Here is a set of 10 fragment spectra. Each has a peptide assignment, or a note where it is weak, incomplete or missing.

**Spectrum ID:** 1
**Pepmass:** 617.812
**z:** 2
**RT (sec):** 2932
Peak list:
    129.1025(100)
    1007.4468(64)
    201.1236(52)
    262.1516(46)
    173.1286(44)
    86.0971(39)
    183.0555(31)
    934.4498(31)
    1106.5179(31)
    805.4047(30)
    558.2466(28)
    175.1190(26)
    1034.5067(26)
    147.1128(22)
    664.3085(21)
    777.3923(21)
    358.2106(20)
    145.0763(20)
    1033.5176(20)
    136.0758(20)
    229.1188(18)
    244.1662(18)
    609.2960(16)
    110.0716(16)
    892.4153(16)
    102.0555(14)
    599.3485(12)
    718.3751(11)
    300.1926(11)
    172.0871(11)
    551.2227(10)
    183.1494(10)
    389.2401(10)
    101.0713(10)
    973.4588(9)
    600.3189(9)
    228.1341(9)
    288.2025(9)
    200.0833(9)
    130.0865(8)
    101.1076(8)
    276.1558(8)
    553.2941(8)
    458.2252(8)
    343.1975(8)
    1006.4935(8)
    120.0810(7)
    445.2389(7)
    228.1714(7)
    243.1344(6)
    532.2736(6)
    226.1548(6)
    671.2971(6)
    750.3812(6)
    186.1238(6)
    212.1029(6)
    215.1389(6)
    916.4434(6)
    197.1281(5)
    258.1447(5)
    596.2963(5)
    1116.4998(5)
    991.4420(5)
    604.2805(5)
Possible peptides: unidentified

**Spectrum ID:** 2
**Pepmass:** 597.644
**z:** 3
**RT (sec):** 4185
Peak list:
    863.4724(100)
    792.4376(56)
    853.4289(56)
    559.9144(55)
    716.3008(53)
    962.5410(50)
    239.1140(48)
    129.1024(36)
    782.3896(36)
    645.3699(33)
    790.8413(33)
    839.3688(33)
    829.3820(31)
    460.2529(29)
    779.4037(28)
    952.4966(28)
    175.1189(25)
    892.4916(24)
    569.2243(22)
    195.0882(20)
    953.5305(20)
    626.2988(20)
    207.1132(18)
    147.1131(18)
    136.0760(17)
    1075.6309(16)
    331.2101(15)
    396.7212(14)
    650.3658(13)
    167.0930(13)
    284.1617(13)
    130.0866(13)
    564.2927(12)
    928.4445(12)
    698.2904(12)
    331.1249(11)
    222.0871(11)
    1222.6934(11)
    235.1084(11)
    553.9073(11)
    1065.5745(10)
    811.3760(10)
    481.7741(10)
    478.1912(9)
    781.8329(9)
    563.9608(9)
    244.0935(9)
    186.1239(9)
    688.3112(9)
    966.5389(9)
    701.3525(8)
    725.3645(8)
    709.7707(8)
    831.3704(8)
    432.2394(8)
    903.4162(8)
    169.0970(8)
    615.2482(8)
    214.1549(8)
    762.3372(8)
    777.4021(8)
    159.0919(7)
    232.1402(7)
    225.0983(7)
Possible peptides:
1) THSDQFLVAFK(+57.02)EVGR, probability 0.85
2) something unlisted, probability 0.15
PTMs: carbamidomethylation on K11 | Bonds covered: 12 of 14 | Source protein: ATP synthase F(1) complex subunit gamma, mitochondrial (ATP5F1C, P36542) | Taxon: Homo sapiens
Labelled peaks: 175.12 = y1; 225.10 = int HS; 232.14 = y2; 239.11 = b2; 244.09 = int DQ; 331.12 = int SDQ; 331.21 = y3; 396.72 = y6^2; 432.24 = y7^2; 460.25 = y4; 478.19 = int SDQF; 481.77 = y8^2; 563.96 = y14^3; 564.29 = y14^3 13C; 645.37 = y5; 698.29 = b6-18; 716.30 = b6; 792.44 = y6; 811.38 = b7-18; 829.38 = b7; 863.47 = y7; 928.44 = b8; 962.54 = y8; 1075.63 = y9; 1222.69 = y10

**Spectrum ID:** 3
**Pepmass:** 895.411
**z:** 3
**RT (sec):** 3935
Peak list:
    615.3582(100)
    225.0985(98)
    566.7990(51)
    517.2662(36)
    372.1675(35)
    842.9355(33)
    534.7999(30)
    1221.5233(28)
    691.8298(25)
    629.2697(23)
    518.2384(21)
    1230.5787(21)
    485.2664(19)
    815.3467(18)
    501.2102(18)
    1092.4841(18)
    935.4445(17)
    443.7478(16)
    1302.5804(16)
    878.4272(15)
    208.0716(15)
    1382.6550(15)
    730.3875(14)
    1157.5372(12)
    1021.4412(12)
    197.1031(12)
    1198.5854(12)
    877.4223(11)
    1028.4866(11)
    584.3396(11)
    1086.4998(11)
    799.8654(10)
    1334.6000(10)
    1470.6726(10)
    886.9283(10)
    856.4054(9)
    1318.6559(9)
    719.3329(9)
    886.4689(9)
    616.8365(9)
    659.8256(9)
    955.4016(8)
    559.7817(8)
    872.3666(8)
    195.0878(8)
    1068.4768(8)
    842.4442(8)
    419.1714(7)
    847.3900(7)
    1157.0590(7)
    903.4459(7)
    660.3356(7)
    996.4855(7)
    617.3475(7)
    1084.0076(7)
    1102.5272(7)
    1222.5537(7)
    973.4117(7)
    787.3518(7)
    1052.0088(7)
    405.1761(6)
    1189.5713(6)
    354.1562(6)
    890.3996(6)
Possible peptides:
1) SHFEQWGTLTDC(+47.98)VVM(+15.99)RDPNTKR, probability 0.85
2) something unlisted, probability 0.15
PTMs: trioxidation on C12 and oxidation on M15 | Bonds covered: 14 of 21
Labelled peaks: 197.10 = a2; 225.10 = b2; 354.16 = b3-18; 372.17 = b3; 405.18 = int FEQ; 419.17 = int M(+15.99)RD; 443.75 = y7^2; 485.27 = y8-64^2; 501.21 = b4; 517.27 = y8^2; 518.24 = int VM(+15.99)RD; 534.80 = y9-64^2; 566.80 = y9^2; 615.36 = y5; 629.27 = b5; 691.83 = y11^2; 730.39 = y6; 787.35 = a6; 799.87 = y13^2; 815.35 = b6; 856.41 = y14^2; 872.37 = b7; 903.45 = y16-64^2; 935.44 = y16^2; 955.40 = b8-18; 973.41 = b8; 996.49 = y17-64^2; 1028.49 = y17^2; 1084.01 = y18-17^2; 1086.50 = b9; 1230.58 = y20^2; 1302.58 = b11; 1318.66 = y11-64; 1382.66 = y11

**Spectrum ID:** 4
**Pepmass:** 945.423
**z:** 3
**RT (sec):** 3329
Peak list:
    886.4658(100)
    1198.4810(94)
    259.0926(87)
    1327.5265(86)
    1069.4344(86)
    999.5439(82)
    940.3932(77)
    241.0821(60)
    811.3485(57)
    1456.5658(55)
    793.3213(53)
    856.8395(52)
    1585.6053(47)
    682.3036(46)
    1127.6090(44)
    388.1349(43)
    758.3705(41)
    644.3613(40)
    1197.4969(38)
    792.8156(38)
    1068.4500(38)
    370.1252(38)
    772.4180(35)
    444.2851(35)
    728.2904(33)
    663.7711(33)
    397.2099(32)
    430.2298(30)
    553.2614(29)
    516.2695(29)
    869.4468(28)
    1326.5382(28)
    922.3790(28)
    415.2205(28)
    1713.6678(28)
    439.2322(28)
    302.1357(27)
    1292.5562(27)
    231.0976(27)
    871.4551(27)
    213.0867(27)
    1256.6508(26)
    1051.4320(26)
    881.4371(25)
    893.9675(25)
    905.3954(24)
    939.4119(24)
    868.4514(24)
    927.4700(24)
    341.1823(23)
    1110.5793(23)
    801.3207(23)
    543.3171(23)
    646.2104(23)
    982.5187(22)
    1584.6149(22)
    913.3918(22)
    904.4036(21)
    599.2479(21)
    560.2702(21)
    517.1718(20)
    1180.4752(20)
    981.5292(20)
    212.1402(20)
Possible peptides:
1) QPSKEEEEEEEEEQLNQTLAE(+57.02)MK, probability 0.15
2) QPSKEEEEEEEEEQLNQTLAEM(+57.02)K, probability 0.15
3) something unlisted, probability 0.70
Labelled peaks, taking the likeliest candidate: 517.17 = int EEEE; 553.26 = b5-17; 599.25 = b10-18^2; 663.77 = b11-18^2; 682.30 = b6-17; 728.29 = b12-18^2; 792.82 = b13-18^2; 793.32 = b13-18^2 13C; 811.35 = b7-17; 856.84 = b14-18^2; 922.38 = b15^2; 939.41 = y15^2; 940.39 = b8-17; 1068.45 = y17^2; 1069.43 = b9-17; 1197.50 = y19^2; 1198.48 = b10-17; 1326.54 = b11-18; 1327.53 = b11-17; 1456.57 = b12-17; 1584.61 = b13-18; 1585.61 = b13-17; 1713.67 = b14-17

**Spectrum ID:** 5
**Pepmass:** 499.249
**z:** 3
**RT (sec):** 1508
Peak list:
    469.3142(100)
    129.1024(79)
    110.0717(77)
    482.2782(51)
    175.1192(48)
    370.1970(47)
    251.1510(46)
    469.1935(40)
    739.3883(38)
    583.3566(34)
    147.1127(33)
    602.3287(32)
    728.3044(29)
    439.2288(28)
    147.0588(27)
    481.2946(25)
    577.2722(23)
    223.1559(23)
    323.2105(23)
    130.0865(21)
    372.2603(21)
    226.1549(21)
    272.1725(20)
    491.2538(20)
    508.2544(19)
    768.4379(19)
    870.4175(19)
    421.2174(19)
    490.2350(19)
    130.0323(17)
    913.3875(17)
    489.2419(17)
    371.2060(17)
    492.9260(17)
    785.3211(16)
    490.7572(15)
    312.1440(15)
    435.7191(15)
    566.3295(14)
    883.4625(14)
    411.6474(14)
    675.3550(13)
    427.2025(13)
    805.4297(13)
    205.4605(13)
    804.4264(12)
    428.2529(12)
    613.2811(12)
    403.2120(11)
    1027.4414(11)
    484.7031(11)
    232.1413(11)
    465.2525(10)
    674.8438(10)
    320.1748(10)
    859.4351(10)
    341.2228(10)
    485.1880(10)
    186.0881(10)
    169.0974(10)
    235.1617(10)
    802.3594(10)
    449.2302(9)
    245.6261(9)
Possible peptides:
1) HLSTC(+71.04)DGQNPPKK, probability 0.90
PTMs: propionamide on C5 | Bonds covered: 9 of 12 | Source protein: NF-kappa-B-repressing factor (NKRF, O15226) | Taxon: Homo sapiens
Labelled peaks: 110.07 = imm H; 129.10 = y1-18; 130.09 = y1-17; 147.11 = y1; 223.16 = a2; 235.16 = y4^2; 251.15 = b2; 320.17 = b3-18; 323.21 = int PPK; 372.26 = y3; 421.22 = b4-18; 439.23 = b4; 469.31 = y4; 566.33 = y5-17; 583.36 = y5; 613.28 = b5; 728.30 = b6; 768.44 = y7; 785.32 = b7; 883.46 = y8; 913.39 = b8; 1027.44 = b9

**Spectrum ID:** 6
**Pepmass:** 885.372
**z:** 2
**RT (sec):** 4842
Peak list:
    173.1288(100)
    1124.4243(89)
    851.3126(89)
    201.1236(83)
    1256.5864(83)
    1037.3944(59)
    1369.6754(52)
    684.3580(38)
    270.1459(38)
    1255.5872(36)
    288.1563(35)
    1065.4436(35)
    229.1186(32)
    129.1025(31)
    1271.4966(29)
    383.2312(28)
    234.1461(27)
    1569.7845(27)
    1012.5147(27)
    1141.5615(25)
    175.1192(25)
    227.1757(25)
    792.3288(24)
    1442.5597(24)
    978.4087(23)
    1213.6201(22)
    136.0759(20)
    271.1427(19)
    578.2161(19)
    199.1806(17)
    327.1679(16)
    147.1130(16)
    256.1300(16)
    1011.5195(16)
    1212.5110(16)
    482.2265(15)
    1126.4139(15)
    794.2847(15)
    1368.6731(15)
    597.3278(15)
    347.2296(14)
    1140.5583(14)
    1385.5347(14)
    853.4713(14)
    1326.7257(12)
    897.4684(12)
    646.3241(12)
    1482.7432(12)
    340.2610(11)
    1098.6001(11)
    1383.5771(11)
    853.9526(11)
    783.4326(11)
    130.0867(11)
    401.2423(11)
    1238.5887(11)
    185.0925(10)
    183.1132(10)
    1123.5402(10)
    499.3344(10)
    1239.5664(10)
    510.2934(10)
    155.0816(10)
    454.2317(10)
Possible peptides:
1) LDVGNFSWGSEC(+57.02)C(+57.02)T(-18.01)R, probability 0.85
2) something unlisted, probability 0.15
PTMs: carbamidomethylation on C12, carbamidomethylation on C13 and dehydration on T14 | Bonds covered: 10 of 14 | Source protein: Small ribosomal subunit protein eS8 (RPS8, P62241) | Taxon: Homo sapiens
Labelled peaks: 175.12 = y1; 201.12 = a2; 229.12 = b2; 271.14 = int VGN; 482.23 = b5-17; 578.22 = y4; 646.32 = b6; 794.28 = y6; 851.31 = y7; 1037.39 = y8; 1124.42 = y9; 1271.50 = y10; 1385.53 = y11; 1442.56 = y12

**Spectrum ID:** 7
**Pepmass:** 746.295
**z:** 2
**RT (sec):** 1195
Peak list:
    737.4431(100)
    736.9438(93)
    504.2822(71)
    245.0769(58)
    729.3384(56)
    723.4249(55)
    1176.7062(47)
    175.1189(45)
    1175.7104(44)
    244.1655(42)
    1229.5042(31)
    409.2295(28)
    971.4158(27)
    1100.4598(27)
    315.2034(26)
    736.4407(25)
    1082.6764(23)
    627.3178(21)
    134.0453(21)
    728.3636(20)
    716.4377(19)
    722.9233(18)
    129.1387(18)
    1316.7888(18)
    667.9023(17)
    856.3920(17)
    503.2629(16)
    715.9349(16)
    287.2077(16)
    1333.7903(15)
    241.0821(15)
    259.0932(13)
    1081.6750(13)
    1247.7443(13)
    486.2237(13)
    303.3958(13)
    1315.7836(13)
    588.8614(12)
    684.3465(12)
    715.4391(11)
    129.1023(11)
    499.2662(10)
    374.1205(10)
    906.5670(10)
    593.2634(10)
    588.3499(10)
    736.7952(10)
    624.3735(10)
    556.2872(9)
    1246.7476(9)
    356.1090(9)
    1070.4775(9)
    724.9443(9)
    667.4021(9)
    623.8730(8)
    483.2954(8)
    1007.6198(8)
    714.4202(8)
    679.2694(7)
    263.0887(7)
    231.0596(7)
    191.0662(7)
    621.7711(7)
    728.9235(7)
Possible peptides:
1) KGQGGAGAGD(+57.02)DEEED, probability 0.70
2) something unlisted, probability 0.30
Labelled peaks: 134.05 = y1; 245.08 = y2-18; 263.09 = y2; 374.12 = y3-18; 499.27 = b6; 556.29 = b7; 627.32 = b8; 684.35 = b9; 856.39 = b10; 971.42 = b11; 1100.46 = b12; 1229.50 = b13

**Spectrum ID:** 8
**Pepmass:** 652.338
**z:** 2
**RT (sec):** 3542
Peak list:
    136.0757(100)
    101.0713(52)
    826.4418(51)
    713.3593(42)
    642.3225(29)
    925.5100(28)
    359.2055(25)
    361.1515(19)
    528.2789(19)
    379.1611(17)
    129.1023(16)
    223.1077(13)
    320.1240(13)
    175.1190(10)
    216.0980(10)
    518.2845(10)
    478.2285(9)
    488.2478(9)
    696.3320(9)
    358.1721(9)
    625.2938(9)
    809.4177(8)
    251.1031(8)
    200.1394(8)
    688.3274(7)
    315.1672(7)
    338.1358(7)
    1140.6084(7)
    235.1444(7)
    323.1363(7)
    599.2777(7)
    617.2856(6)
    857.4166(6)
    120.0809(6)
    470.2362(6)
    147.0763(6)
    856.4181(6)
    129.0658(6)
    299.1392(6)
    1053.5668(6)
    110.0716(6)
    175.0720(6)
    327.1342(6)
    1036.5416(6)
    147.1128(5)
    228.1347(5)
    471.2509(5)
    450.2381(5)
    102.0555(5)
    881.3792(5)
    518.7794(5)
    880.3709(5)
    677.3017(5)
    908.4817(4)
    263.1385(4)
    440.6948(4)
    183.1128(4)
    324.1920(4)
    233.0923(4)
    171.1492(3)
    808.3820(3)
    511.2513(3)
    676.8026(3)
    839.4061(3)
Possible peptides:
1) YSQVLANGLD(-18.01)NK, probability 0.90
PTMs: dehydration on D10 | Bonds covered: 10 of 11 | Source protein: Small ribosomal subunit protein uS13 (RPS18, P62269) | Taxon: Homo sapiens
Labelled peaks: 101.07 = imm Q; 129.10 = y1-18; 136.08 = imm Y; 147.11 = y1; 200.14 = int QV-28; 216.10 = int SQ; 223.11 = a2; 228.13 = int QV; 233.09 = b2-18; 251.10 = b2; 315.17 = int SQV; 358.17 = y3; 361.15 = b3-18; 379.16 = b3; 450.24 = a4; 471.25 = y4; 478.23 = b4; 511.25 = y5-17; 518.28 = y10-18^2; 518.78 = y10-17^2; 528.28 = y5; 625.29 = y6-17; 642.32 = y6; 696.33 = y7-17; 713.36 = y7; 809.42 = y8-17; 826.44 = y8; 908.48 = y9-17; 925.51 = y9; 1036.54 = y10-17; 1053.57 = y10; 1140.61 = y11

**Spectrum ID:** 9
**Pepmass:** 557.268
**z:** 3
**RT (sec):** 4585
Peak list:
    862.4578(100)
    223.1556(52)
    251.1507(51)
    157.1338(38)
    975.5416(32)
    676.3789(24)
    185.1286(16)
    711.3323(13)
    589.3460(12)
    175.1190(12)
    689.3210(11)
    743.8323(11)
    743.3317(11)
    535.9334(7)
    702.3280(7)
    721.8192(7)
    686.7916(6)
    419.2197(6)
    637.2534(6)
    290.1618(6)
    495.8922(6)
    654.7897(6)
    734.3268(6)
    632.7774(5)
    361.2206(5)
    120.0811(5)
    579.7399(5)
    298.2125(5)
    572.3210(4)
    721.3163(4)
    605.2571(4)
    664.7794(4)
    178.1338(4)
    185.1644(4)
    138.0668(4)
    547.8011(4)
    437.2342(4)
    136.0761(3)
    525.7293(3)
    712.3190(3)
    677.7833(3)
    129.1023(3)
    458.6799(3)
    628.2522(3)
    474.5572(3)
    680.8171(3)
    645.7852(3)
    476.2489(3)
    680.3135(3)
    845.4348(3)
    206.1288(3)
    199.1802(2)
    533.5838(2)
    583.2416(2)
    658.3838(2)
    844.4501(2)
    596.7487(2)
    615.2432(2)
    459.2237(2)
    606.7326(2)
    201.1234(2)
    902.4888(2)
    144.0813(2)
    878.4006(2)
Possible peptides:
1) AILVDLEPGTM(+15.99)DSVR with a potassium ion in place of a proton (+37.956 Da); the site is not settled, probability 0.85
2) something unlisted, probability 0.15
Labelled peaks: 157.13 = a2; 175.12 = y1; 185.13 = b2; 298.21 = b3; 361.22 = y3; 459.22 = y4-17; 476.25 = y4; 495.89 = y13^3; 533.58 = y14^3; 535.93 = prec-64^3; 579.74 = y10^2; 605.26 = y11-64^2; 628.25 = y11-18^2; 637.25 = y11^2; 654.79 = y12-64^2; 677.78 = y12-18^2; 686.79 = y12^2; 711.33 = y13-64^2; 734.33 = y13-18^2; 743.33 = y13^2; 743.83 = y13^2 13C; 878.40 = y8

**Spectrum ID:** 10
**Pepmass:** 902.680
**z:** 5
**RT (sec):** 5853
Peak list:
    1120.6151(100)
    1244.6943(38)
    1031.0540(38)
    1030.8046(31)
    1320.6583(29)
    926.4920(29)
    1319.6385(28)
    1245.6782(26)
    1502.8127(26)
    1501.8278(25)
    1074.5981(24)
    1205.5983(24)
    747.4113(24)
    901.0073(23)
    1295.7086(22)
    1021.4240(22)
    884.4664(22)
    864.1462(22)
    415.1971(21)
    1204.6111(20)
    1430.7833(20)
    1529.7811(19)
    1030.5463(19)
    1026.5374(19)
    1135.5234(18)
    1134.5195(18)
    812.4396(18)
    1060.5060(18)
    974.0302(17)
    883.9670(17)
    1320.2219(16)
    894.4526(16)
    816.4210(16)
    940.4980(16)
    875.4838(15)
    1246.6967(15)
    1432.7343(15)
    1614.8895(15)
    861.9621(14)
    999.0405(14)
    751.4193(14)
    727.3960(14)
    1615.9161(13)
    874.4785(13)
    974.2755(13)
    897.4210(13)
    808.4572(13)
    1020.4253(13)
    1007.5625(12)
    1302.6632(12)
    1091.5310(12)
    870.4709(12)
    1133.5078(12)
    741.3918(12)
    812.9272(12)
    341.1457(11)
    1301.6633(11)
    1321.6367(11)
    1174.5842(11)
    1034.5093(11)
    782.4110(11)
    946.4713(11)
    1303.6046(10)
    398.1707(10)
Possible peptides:
1) WVEVGNSGVFRPE(+57.02)MLLPMGLPENVSVIAWGLSLERPTMIK, probability 0.10
2) WVEVGNSGVFRPEM(+57.02)LLPMGLPENVSVIAWGLSLERPTMIK, probability 0.10
3) WVEVGNSGVFRPEMLLPM(+57.02)GLPENVSVIAWGLSLERPTMIK, probability 0.05
4) something unlisted, probability 0.75
Labelled peaks, taking the likeliest candidate: 341.15 = int PEN; 415.20 = b3; 747.41 = y20^3; 751.42 = y13^2; 874.48 = y7; 901.01 = y16^2; 999.04 = y18-17^2; 1007.56 = y18^2; 1074.60 = y9; 1120.62 = y20^2; 1244.69 = y11; 1430.78 = y12; 1501.83 = y13; 1614.89 = y14

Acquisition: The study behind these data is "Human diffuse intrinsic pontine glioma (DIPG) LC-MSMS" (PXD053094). The biological source of the sample is Homo sapiens. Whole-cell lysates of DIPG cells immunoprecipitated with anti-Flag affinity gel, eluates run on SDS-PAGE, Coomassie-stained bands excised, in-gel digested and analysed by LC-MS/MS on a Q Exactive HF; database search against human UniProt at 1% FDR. Experimental condition: material: anti-Flag immunoprecipitate from whole-cell lysate; extract: Flag affinity pull-down, SDS-PAGE gel bands. Enzyme: trypsin. The fragmentation method was HCD, and the measurements were made on Q Exactive HF.